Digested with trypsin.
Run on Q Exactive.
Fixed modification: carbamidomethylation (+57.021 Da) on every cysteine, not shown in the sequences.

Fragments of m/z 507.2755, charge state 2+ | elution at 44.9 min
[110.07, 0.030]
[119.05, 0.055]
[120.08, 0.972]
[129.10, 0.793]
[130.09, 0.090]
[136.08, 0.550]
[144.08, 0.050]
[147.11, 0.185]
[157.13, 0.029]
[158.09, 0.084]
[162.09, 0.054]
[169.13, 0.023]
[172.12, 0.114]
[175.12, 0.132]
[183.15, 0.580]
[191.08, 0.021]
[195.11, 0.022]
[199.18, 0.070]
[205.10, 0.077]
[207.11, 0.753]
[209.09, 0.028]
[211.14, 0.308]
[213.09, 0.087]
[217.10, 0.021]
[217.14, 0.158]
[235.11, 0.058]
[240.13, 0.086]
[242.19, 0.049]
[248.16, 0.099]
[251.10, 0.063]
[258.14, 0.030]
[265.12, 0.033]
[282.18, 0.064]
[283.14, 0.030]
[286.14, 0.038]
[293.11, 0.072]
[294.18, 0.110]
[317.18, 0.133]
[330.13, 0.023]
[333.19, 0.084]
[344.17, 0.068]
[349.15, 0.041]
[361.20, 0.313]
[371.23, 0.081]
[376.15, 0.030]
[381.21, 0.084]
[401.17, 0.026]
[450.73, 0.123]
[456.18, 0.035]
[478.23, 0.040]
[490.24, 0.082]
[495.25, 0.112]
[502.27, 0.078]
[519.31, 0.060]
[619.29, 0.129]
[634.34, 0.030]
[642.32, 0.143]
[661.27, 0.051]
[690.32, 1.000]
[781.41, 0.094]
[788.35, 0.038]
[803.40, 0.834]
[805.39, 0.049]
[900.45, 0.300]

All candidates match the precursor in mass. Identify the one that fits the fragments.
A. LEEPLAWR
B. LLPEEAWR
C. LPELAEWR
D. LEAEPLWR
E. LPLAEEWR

LPLAEEWR, option E.

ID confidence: firm
Peaks accounted for:
158.09  y1-17
175.12  y1
183.15  a2
211.14  b2
282.18  internal PLA
330.13  internal AEE
344.17  y2-17
361.20  y2
450.73  y7^2+
490.24  y3
619.29  y4
690.32  y5
803.40  y6
900.45  y7